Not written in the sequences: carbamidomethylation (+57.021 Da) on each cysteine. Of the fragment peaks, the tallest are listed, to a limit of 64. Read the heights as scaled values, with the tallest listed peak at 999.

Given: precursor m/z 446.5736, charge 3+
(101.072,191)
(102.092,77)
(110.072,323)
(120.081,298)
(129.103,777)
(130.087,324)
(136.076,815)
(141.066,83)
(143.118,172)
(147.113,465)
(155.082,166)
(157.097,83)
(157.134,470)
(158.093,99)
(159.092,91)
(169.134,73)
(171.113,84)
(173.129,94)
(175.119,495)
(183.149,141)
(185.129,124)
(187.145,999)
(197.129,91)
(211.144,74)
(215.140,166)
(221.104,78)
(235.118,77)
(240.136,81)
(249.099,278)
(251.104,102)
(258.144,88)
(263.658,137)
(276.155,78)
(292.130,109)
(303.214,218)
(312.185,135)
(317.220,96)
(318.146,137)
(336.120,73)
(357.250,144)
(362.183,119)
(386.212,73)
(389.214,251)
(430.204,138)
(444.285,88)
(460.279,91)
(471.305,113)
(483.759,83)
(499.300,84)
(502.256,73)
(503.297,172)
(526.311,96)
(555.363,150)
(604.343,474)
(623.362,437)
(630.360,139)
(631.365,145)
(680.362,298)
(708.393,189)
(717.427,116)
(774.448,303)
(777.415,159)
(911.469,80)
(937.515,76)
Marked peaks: y1 +R 175.119; y2 +K 303.214; y4 +AE 503.297; y5 +T 604.343; y6 +I 717.427; y7 +G 774.448; y8 +Y 937.515; b2 +TL 215.140; y1-NH3 158.093; b2-H2O 197.129; a2 187.145; internal DYG 336.120; imm. Y 136.076
Best candidate: TLADYGITAEKR (confidence 99%)
Modified residues: none; Elemental formula: C58H96N16O20; Calculated mass: 1336.6987 Da; Precursor error: +0.2 ppm; Share of listed intensity explained: 33%; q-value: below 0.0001; Residues whose order the peaks leave open: T1-L2, A3-D4, A9-E10

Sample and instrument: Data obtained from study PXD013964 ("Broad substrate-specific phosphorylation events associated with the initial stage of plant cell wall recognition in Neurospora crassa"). Sample from Neurospora crassa. Sample conditions: strain: FGSC 2489; genotype: wild type; medium: Vogel's salts, pre-grown on 2% sucrose; treatment: cellobiose; dose: 0.5%; time: 2 minute. Digestion protease: trypsin. The mass spectrometer used for acquisition was Q Exactive.